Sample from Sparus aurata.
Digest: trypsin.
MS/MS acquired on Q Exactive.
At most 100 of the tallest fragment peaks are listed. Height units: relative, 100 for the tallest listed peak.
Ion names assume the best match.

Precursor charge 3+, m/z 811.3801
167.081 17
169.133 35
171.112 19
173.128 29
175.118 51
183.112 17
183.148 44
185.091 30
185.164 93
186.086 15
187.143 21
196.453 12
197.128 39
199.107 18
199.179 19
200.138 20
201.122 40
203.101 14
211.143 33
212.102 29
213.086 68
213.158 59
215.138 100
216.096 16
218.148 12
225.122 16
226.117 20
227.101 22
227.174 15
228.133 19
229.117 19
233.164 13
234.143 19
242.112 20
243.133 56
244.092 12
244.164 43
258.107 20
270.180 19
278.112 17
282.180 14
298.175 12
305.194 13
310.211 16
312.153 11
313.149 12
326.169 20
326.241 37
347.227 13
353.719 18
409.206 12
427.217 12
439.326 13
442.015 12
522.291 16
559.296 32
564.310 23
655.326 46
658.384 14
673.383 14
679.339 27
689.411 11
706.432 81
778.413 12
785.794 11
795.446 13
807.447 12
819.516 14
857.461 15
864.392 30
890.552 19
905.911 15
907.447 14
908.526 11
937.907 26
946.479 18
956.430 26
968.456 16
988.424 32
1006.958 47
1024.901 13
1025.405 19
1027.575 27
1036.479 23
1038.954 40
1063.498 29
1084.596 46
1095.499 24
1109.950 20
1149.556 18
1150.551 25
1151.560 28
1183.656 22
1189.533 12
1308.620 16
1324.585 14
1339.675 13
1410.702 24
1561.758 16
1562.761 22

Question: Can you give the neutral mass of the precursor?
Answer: Neutral mass: 2431.118 Da; formula: (m/z − 1.00728) × 3.

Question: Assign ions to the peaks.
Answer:
| m/z | ion |
|---|---|
| 175.12 | y1 +R |
| 564.31 | y4 +ELF |
| 679.34 | y5 +D |
| 778.41 | y6 +V |
| 907.45 | y7 +E |
| 1036.48 | y8 +E |
| 864.39 | y14++ |
| 937.91 | y15++ +M(+15.99) |
| 988.42 | y16++ +T |
| 1038.95 | y17++ +T |
| 1095.50 | y18++ +L |
| 243.13 | b2 +EL |
| 905.91 | y15-CH4SO++ |
| 956.43 | y16-CH4SO++ |
| 1006.96 | y17-CH4SO++ |
| 1063.50 | y18-CH4SO++ |
| 225.12 | b2-H2O |
| 215.14 | a2 |

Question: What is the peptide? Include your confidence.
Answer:
* ELLTTM(+15.99)GDRFTDEEVDELFR - 99%

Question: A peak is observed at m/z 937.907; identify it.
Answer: Ion: y15++. m/z: 937.907. Corresponds to the last 15 residues (MGDRFTDEEVDELFR), charge 2+.